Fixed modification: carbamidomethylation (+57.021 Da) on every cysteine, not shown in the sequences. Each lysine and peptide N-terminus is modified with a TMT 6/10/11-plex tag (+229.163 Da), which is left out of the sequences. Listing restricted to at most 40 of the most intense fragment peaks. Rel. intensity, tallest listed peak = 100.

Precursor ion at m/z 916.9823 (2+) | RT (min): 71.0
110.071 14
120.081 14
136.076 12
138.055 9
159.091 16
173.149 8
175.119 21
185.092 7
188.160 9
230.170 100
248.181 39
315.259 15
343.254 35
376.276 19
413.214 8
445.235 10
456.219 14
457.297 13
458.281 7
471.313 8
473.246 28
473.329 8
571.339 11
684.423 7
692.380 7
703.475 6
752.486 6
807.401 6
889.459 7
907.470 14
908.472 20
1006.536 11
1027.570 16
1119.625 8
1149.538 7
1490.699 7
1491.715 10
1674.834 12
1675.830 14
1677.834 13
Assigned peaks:
mz,ion
120.081,Imm-F
159.091,Imm-W
175.119,y_1
230.170,intact tag
315.259,a_1
343.254,b_1
456.219,y_5-17
457.297,b_2
473.246,y_5
571.339,b_3
684.423,b_4
908.472,precursor-17^2
1027.570,b_7
1149.538,y_10
1490.699,y_13
1491.715,y_13+i
Candidate sequences:
#1 LNNLNTQWFPGGSR (secure, 99%)
Share of listed intensity explained: 56%; Backbone bonds with an ion: 7 of 13; Neutral mass: 1831.950 Da; Order not fixed by the main ion series: N5-Q7, W8-F9, P10-S13

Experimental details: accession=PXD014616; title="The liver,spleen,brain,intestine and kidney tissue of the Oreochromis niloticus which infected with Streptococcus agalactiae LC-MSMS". The sample material stems from Oreochromis niloticus niloticus. For digestion, trypsin was used. Mass spectrometer Q Exactive, fragmentation HCD.